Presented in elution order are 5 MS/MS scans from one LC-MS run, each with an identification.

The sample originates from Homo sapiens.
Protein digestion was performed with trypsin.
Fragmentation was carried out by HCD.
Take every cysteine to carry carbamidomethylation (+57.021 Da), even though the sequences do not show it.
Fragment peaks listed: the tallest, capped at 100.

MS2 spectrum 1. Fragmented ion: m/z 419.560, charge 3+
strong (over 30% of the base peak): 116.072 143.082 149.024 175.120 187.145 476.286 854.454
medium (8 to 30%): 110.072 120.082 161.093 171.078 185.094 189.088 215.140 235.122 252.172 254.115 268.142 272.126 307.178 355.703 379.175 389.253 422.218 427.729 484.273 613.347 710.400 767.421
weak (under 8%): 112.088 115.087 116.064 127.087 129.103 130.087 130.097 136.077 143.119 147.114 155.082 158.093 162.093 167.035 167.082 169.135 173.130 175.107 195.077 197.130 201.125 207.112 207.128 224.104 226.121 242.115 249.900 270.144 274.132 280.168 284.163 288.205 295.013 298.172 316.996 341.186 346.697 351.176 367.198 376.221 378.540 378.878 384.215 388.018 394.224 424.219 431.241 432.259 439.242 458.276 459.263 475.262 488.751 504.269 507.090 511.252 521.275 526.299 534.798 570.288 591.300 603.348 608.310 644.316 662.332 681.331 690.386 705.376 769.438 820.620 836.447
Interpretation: STTLSGPHSTIR (99%)
PTMs: none; Calculated mass: 1255.6521 Da; Source protein: Protein NPAT (NPAT, Q14207); Position in protein: 219-230; Neutral mass: 1255.658 Da; Residues whose order the peaks leave open: S1-T2
Fragment assignments: y1 = 175.120 | y2 = 288.205 | y3 = 389.253 | y4 = 476.286 | y5 = 613.347 | y5^2+ = 307.178 | y6 = 710.400 | y6^2+ = 355.703 | y7 = 767.421 | y7^2+ = 384.215 | y8 = 854.454 | y8^2+ = 427.729 | y9^2+ = 484.273 | y10^2+ = 534.798 | b2 = 189.088 | y1-NH3 = 158.093 | y4-H2O = 458.276 | y4-NH3 = 459.263 | y5-H2O^2+ = 298.172 | y6-H2O^2+ = 346.697 | y8-H2O = 836.447 | b2-H2O = 171.078 | b3-H2O = 272.126 | a2 = 161.093 | int. GP-CO = 127.087 | int. GP = 155.082 | int. LS-CO = 173.130 | int. TL-CO = 187.145 | int. TL-H2O = 197.130 | int. LS = 201.125 | int. PH-CO = 207.128 | int. TL = 215.140 | int. SGP-H2O = 224.104 | int. PH = 235.122 | int. SGP = 242.115 | int. SGPH = 379.175 | imm H = 110.072 | imm R-NH3 = 112.088

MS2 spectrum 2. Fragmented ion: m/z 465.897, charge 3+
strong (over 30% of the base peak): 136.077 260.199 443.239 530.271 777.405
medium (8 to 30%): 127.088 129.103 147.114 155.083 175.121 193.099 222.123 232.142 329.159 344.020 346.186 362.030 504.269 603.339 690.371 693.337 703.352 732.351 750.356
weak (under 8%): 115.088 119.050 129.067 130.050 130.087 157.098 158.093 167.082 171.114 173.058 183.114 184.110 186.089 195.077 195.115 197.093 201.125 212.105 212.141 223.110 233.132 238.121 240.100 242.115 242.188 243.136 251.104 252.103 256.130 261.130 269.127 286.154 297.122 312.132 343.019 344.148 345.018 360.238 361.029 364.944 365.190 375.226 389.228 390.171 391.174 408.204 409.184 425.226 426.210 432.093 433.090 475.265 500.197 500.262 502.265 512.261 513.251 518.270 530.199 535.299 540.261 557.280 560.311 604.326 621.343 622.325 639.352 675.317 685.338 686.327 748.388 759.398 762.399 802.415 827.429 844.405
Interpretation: KM(ox)LEQGYSPNGR (99%)
PTMs: oxidation on M2; Calculated mass: 1394.6612 Da; Source protein: Ankyrin repeat and SOCS box protein 7 (ASB7, Q9H672); Position in protein: 32-43; Neutral mass: 1394.669 Da; Residues whose order the peaks leave open: K1-L3
Fragment assignments: y1 = 175.121 | y2 = 232.142 | y3 = 346.186 | y4 = 443.239 | y4^2+ = 222.123 | y5 = 530.271 | y6 = 693.337 | y7 = 750.356 | b3 = 389.228 | b3^2+ = 195.115 | b4 = 518.270 | b6 = 703.352 | y1-NH3 = 158.093 | y3-NH3 = 329.159 | y4-H2O = 425.226 | y4-NH3 = 426.210 | y5-H2O = 512.261 | y5-NH3 = 513.251 | y6-H2O = 675.317 | y7-H2O = 732.351 | b2-CH4SO = 212.141 | b4-H2O = 500.262 | b6-CH4SO = 639.352 | b6-H2O = 685.338 | b6-NH3 = 686.327 | b7-CH4SO = 802.415 | int. PN-CO = 184.110 | int. QG = 186.089 | int. PN = 212.105 | int. YS-CO = 223.110 | int. M(ox)L-CO = 233.132 | int. LE = 243.136 | int. YS = 251.104 | int. M(ox)L = 261.130 | int. PNG = 269.127 | int. M(ox)LE = 390.171 | imm Y = 136.077

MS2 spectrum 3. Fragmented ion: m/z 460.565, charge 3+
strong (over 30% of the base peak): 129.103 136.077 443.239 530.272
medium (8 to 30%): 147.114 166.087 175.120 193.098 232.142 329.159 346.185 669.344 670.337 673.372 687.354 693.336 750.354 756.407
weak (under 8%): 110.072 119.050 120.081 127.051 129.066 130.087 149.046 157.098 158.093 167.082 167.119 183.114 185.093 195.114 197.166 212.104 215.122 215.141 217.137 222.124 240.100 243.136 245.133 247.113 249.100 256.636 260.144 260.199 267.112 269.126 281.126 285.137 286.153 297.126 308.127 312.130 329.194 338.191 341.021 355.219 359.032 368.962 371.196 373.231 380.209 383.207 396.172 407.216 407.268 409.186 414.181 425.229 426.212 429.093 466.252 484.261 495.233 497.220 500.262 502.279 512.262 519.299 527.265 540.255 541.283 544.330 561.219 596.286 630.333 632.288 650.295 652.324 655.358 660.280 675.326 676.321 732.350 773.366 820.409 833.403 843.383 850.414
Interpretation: KMLEQGYSPNGR (99%)
PTMs: none; Calculated mass: 1378.6663 Da; Source protein: Ankyrin repeat and SOCS box protein 7 (ASB7, Q9H672); Position in protein: 32-43; Neutral mass: 1378.673 Da; Residues whose order the peaks leave open: K1-M2, E4-Q5
Fragment assignments: y1 = 175.120 | y2 = 232.142 | y3 = 346.185 | y4 = 443.239 | y4^2+ = 222.124 | y5 = 530.272 | y6 = 693.336 | y7 = 750.354 | b2 = 260.144 | b3 = 373.231 | b5 = 630.333 | b6 = 687.354 | b7 = 850.414 | y1-NH3 = 158.093 | y3-NH3 = 329.159 | y4-H2O = 425.229 | y4-NH3 = 426.212 | y5-H2O = 512.262 | y5-H2O^2+ = 256.636 | y6-H2O = 675.326 | y7-H2O = 732.350 | y9-H2O^2+ = 495.233 | b3-H2O = 355.219 | b4-H2O = 484.261 | b6-H2O = 669.344 | int. SP-CO = 157.098 | int. SP-H2O = 167.082 | int. SP = 185.093 | int. PN = 212.104 | int. LE-CO = 215.141 | int. ML-CO = 217.137 | int. LE = 243.136 | int. ML = 245.133 | int. PNG = 269.126 | int. GYS = 308.127 | int. LEQ = 371.196 | imm Y = 136.077

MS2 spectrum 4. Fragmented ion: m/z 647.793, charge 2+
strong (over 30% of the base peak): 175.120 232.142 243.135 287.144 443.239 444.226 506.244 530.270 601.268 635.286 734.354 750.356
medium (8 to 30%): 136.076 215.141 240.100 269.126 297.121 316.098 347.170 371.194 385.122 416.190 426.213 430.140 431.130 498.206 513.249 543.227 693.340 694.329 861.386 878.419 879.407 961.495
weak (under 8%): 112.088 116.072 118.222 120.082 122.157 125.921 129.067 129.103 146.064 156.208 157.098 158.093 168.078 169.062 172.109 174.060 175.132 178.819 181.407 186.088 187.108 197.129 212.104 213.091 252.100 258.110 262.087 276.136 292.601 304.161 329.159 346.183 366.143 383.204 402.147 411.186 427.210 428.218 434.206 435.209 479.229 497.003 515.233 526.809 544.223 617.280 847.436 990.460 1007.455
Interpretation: (carb)-MLEQGYSPNGR (90%)
PTMs: carbamylation on the N-terminus; Calculated mass: 1293.5772 Da; Source protein: Ankyrin repeat and SOCS box protein 7 (ASB7, Q9H672); Position in protein: 33-43; Neutral mass: 1293.571 Da; Residues whose order the peaks leave open: M1-L2
Fragment assignments: y1 = 175.120 | y2 = 232.142 | y3 = 346.183 | y4 = 443.239 | y5 = 530.270 | y6 = 693.340 | y6^2+ = 347.170 | y7 = 750.356 | y8 = 878.419 | y9 = 1007.455 | y1-NH3 = 158.093 | y3-NH3 = 329.159 | y4-NH3 = 426.213 | y5-NH3 = 513.249 | y8-NH3 = 861.386 | int. PNG = 269.126 | int. LEQ = 371.194 | int. LEQG = 428.218 | imm R-NH3 = 112.088 | imm Y = 136.076
Looks chimeric with: EGM(ox)NIVEAMER [z=2] - y2 = 304.161 | y4 = 506.244 | y5 = 635.286 | y6 = 734.354 | y7 = 847.436

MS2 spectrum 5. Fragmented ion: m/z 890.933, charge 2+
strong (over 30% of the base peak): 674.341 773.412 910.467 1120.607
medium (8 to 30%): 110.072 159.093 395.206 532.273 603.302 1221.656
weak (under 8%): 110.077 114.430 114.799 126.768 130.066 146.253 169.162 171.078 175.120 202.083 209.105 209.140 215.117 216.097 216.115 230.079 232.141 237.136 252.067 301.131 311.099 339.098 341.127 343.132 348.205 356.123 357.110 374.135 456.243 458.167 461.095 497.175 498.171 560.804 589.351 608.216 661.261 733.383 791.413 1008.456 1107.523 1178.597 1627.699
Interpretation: SNDGWTPLHVAAHYGR (99%)
PTMs: none; Calculated mass: 1779.8441 Da; Source protein: Ankyrin repeat and SOCS box protein 7 (ASB7, Q9H672); Position in protein: 114-129; Neutral mass: 1779.851 Da; Residues whose order the peaks leave open: S1-N2, D3-G4, P7-L8
Fragment assignments: y1 = 175.120 | y2 = 232.141 | y3 = 395.206 | y4 = 532.273 | y5 = 603.302 | y6 = 674.341 | y7 = 773.412 | y8 = 910.467 | y10 = 1120.607 | y10^2+ = 560.804 | y11 = 1221.656 | b2 = 202.083 | b4 = 374.135 | b6 = 661.261 | b9 = 1008.456 | b10 = 1107.523 | y2-NH3 = 215.117 | b4-H2O = 356.123 | b4-NH3 = 357.110 | int. AH = 209.105 | int. HV-CO = 209.140 | int. ND = 230.079 | int. HV = 237.136 | int. HY = 301.131 | int. PLH = 348.205 | int. PLHVAA = 589.351 | imm H = 110.072 | imm W = 159.093